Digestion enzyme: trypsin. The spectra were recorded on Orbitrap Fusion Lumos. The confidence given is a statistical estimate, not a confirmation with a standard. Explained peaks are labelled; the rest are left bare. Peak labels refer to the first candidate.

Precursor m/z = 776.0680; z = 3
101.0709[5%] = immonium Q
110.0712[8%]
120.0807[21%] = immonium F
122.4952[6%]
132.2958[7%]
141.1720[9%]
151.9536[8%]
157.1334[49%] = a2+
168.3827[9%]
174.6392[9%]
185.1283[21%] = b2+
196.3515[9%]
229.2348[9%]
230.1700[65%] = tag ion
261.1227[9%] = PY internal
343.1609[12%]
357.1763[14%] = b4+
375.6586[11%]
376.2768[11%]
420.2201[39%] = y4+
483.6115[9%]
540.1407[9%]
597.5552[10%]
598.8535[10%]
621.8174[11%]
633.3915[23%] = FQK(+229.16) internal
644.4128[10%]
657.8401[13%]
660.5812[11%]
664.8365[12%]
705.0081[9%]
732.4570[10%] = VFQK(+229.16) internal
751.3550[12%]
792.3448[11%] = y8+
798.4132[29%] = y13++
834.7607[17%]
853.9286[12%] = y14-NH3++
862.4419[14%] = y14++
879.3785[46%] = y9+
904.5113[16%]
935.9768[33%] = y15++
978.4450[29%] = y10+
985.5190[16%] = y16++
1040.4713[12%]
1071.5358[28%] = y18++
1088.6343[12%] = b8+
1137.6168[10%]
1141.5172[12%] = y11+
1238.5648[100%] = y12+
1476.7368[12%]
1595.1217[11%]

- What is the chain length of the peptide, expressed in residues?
  Number of residues: 20.

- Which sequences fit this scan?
  - AIGDVFQK(+229.16)PYVSGEADSASR	confident, 99%

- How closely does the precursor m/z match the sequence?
  Theory gives m/z 776.0674; the error is then +0.8 ppm.